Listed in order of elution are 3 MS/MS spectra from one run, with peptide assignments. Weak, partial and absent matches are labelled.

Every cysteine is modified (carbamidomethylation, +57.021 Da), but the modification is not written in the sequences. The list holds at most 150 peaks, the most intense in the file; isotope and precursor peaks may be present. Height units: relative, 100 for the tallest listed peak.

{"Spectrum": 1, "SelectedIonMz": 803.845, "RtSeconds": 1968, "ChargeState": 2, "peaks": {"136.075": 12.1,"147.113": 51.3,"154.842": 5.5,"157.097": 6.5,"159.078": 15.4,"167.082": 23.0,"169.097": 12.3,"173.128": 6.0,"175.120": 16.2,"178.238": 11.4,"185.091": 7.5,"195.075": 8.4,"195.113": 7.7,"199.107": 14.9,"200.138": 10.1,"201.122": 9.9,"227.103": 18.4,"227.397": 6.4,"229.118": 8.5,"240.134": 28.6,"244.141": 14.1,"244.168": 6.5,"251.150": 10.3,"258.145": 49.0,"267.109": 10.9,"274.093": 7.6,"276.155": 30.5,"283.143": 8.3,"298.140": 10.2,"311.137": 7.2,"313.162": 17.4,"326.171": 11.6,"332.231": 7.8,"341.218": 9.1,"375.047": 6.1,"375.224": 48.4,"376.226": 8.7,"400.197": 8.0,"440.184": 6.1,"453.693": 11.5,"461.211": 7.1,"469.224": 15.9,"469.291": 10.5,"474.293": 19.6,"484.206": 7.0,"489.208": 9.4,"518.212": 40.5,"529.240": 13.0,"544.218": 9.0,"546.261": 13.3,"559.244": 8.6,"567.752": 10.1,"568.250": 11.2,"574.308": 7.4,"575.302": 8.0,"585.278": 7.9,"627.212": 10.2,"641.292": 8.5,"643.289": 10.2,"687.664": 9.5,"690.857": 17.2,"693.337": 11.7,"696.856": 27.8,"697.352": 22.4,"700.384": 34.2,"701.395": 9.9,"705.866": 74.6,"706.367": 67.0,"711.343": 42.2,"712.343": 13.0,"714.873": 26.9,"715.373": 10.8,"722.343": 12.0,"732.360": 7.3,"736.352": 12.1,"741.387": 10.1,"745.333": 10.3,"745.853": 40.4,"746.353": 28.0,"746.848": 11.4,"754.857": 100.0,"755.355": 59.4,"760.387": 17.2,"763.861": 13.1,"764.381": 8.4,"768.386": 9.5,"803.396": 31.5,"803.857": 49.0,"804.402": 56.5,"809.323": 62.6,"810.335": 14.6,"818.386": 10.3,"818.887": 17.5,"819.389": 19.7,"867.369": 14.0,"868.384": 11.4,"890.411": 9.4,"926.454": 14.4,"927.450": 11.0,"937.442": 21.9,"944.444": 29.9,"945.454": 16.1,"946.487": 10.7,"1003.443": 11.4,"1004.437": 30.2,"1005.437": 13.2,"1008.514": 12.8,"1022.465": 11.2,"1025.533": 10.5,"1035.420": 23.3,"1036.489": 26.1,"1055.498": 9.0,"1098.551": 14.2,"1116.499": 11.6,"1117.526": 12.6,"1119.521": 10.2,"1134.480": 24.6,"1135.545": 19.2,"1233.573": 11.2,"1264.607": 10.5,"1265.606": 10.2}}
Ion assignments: y1 = 147.113 | b2 = 244.141 | y2-H2O = 258.145 | y2 = 276.155 | b3-H3PO4 = 313.162 | internal-PEV = 326.171 | y3 = 375.224 | y3 iso1 = 376.226 | b4-H3PO4 = 400.197 | b8-H3PO4++ = 453.693 | y4 = 474.293 | b9-H3PO4++ = 518.212 | b5-H3PO4 = 529.240 | y9-H2O++ = 546.261 | b10-H3PO4++ = 567.752 | b10-H3PO4++ iso1 = 568.250 | b5 = 627.212 | y6 = 700.384 | precursor-H3PO4++ = 754.857 | precursor-H3PO4++ iso1 = 755.355 | b7-H3PO4 = 809.323 | b9-H3PO4 = 1035.420 | y10-H3PO4 = 1098.551 | b10-H3PO4 = 1134.480
Sequence: RSS[Phospho]SELS[Phospho]PEVVEK
Confidence in the match: 0.75
Alternative assignments: RSSS[Phospho]ELS[Phospho]PEVVEK (confidence 0.15); RS[Phospho]SSELS[Phospho]PEVVEK (confidence 0.05)
Protein: Serine/arginine repetitive matrix protein 2 (Srrm2, Q8BTI8)

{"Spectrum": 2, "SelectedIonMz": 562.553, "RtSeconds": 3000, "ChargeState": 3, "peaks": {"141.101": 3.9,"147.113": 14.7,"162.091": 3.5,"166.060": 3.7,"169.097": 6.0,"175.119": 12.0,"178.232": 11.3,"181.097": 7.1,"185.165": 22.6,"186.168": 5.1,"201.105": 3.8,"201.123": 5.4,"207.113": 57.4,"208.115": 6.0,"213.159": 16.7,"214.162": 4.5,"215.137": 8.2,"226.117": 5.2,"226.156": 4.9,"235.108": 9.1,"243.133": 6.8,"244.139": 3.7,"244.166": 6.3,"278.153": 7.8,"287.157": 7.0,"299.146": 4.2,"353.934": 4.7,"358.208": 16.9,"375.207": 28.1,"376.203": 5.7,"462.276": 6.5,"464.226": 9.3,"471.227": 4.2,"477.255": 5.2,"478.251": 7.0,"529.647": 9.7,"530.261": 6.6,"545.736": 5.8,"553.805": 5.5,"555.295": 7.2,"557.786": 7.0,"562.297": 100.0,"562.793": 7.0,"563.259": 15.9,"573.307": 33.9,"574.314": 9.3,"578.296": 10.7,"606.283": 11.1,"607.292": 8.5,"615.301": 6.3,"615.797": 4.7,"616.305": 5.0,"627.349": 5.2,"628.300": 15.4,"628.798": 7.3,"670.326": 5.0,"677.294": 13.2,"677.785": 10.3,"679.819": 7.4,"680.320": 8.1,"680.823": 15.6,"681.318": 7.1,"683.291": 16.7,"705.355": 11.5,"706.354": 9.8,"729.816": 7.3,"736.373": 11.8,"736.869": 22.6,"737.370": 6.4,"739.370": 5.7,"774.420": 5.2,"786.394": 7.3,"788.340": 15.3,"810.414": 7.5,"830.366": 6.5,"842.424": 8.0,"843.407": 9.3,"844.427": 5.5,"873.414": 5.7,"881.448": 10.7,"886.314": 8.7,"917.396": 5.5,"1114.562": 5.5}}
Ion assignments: y1 = 147.113 | a2 = 207.113 | a2 iso1 = 208.115 | b2 = 235.108 | y2 = 278.153 | y5++ = 287.157 | y3 = 375.207 | y5-H2O = 555.295 | y5 = 573.307 | y5 iso1 = 574.314 | y6-H2O = 670.326 | y11-H3PO4++ = 677.294
Sequence: SFSRS[Phospho]WS[Phospho]DPTPMK
Confidence in the match: 0.45
Alternative assignments: SFS[Phospho]RSWS[Phospho]DPTPMK (confidence 0.30); SFS[Phospho]RS[Phospho]WSDPTPMK (confidence 0.10); another sequence or form (confidence 0.15)
Protein: NMDA receptor synaptonuclear signaling and neuronal migration factor (Nsmf, Q99NF2)

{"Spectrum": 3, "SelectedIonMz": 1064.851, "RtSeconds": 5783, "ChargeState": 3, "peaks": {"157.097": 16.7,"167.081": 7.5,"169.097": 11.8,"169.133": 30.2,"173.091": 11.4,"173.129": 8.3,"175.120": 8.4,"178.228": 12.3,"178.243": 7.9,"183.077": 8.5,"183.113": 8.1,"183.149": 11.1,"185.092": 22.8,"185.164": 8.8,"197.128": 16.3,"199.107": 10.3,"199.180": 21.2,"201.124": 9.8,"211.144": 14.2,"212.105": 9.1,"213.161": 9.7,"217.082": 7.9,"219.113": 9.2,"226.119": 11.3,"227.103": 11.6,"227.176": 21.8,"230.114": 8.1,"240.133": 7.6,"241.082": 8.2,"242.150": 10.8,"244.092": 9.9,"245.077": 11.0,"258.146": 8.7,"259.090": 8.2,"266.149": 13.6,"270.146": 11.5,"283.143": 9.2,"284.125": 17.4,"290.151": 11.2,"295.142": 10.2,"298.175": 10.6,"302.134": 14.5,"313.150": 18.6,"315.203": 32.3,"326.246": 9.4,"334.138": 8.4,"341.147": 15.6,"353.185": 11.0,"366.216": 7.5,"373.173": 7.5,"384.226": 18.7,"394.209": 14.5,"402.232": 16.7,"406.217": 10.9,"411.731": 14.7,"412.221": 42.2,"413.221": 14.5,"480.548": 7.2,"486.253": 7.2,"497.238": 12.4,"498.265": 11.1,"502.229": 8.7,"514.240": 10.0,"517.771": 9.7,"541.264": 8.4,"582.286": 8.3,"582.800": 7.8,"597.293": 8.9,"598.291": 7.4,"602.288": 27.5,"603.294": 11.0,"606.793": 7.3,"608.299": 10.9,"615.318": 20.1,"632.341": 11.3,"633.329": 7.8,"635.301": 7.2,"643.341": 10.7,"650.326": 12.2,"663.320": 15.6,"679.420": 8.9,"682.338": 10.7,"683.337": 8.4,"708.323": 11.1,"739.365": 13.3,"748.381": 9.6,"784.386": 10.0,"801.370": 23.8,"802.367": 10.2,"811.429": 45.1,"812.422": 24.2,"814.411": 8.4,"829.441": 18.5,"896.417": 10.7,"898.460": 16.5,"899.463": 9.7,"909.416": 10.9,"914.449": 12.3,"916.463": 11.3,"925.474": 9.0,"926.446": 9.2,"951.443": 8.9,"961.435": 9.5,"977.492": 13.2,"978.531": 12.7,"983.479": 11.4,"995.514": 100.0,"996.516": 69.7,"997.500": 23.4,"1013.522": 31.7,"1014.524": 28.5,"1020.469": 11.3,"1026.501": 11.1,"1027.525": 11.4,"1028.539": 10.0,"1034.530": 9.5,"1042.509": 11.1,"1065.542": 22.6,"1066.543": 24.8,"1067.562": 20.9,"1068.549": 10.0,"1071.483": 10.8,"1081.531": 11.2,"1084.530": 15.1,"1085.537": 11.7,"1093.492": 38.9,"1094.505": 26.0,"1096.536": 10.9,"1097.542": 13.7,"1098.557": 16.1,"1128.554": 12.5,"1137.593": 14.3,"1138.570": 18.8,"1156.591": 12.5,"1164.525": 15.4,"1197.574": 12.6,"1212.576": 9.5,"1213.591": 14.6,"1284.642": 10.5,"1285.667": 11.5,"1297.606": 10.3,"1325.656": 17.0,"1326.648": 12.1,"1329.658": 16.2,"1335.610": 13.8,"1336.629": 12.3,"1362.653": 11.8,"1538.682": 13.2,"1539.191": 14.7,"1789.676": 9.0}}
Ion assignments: y2-NH3 = 201.124 | internal-AAP = 240.133 | internal-SVD-H2O = 284.125 | internal-AFA = 290.151 | b4-H2O = 295.142 | y3-NH3 = 298.175 | internal-SVD = 302.134 | b4 = 313.150 | y3 = 315.203 | internal-DAF = 334.138 | internal-SVDA = 373.173 | y4-H2O = 384.226 | b5-H2O = 394.209 | y4 = 402.232 | y9-H3PO4++ = 406.217 | b5 = 412.221 | b5 iso1 = 413.221 | y11-H3PO4++ = 498.265 | y7-H3PO4 = 643.341 | y9-H3PO4 = 811.429 | y10-H3PO4 = 898.460 | y10-H3PO4 iso1 = 899.463 | y9 = 909.416 | b10 = 925.474 | y11-H3PO4 = 995.514 | y11-H3PO4 iso1 = 996.516 | b11 = 1026.501 | y12-H3PO4 = 1066.543 | y11 = 1093.492 | b12 = 1097.542 | y13-H3PO4 = 1137.593 | y12 = 1164.525 | b13 = 1212.576 | y14-H3PO4 = 1284.642 | b14 = 1325.656
Sequence: GASPVPESSLTADLLSVDAFAAPSPAS[Phospho]TASPAK
Confidence in the match: 0.50
Alternative assignments: GASPVPESSLTADLLSVDAFAAPSPAST[Phospho]ASPAK (confidence 0.25); GASPVPESSLTADLLSVDAFAAPSPASTAS[Phospho]PAK (confidence 0.15)
Protein: Clathrin coat assembly protein AP180 (Snap91, Q61548)

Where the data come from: Species of origin: Mus musculus. The sample: strain: C57; material: sensorimotor cortex homogenate; treatment: monomeric alpha-synuclein (control); time: 3 months post-injection; extract: phosphopeptide enrichment (PolyMAC). The digestion used trypsin. For these measurements the instrument was Orbitrap Fusion Lumos and fragmentation was done by HCD.